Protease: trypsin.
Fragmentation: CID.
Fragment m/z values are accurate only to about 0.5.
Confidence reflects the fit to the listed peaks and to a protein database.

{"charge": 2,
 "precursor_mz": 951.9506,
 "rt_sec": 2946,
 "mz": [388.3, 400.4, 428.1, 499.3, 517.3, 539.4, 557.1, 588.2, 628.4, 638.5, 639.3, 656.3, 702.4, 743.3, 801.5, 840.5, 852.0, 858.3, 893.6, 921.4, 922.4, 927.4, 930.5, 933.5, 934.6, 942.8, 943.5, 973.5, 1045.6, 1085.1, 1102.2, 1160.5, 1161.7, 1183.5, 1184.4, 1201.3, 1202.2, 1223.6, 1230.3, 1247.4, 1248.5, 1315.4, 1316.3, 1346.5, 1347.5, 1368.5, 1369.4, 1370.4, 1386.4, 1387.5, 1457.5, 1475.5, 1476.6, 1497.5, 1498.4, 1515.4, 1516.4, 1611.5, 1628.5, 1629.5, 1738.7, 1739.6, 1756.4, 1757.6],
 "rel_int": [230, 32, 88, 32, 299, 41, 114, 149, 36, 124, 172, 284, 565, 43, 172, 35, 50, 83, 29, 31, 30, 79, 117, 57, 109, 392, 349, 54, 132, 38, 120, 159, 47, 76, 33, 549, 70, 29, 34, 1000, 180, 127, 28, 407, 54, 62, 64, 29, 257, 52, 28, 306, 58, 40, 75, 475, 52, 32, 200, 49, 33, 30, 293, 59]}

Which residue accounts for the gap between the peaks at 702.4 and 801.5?
Peak-to-peak difference 99.1; matches valine (V), residue mass 99.1.

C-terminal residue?
Lysine, written K.

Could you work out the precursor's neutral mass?
The neutral mass is 1901.887 Da, from (m/z − 1.00728) × 2.

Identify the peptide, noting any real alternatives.
AENIEVSDDEVNAELQK
Probability: 0.99
Other contenders: n/a

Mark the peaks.
1247.4  y11
702.4  y6
1201.3  b11
1515.4  b14
1346.5  y12
942.8  precursor-18^2+
1475.5  y13
517.3  y4
1756.4  b16
656.3  b6
1386.4  b13
388.3  y3
1628.5  b15
1248.5  y11 isotope
639.3  b6-17
801.5  y7
1160.5  y10
588.2  y5
1045.6  y9
1315.4  b12
1102.2  b10
930.5  y8
557.1  b5
428.1  b4
858.3  b8
1183.5  b11-18
1498.4  b14-17
1202.2  b11 isotope
1369.4  b13-17
1368.5  b13-18
1476.6  y13 isotope
1347.5  y12 isotope
973.5  b9
1387.5  b13 isotope
1516.4  b14 isotope
852.0  y15^2+
1629.5  b15 isotope
1161.7  y10 isotope
743.3  b7
1497.5  b14-18
1230.3  y11-17
1738.7  b16-18
499.3  y4-18
1611.5  b15-17
1370.4  b13-17 isotope
1457.5  y13-18
1316.3  b12 isotope

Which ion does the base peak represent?
m/z 1247.4 is labelled y11, which refers to the last 11 residues (SDDEVNAELQK), charge 1+.

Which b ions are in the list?
b4, b5, b6, b7, b8, b9, b10, b11, b12, b13, b14, b15 and b16.